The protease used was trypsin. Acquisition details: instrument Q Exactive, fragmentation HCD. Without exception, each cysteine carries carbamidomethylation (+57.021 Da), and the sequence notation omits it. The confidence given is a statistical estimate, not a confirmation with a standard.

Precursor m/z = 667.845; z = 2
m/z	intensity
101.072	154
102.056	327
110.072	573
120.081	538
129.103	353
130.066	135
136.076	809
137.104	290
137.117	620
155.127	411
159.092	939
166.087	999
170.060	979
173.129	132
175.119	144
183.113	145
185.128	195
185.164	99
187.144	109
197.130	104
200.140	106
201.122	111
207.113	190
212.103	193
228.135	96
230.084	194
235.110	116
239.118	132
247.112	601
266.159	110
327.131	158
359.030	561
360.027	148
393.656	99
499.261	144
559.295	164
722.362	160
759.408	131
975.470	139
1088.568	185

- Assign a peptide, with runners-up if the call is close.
  VM[Oxidation]LESFIDTQK[Label:13C(6)15N(2)] (0.99)

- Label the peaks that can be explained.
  [(137.117, "y1-H2O"), (247.112, "b2"), (120.081, "immonium F"), (155.127, "y1"), (102.056, "immonium E"), (1088.568, "y9"), (101.072, "immonium Q"), (183.113, "b2-CH4SO"), (499.261, "y4"), (975.470, "y8"), (759.408, "y6"), (266.159, "y2-NH3")]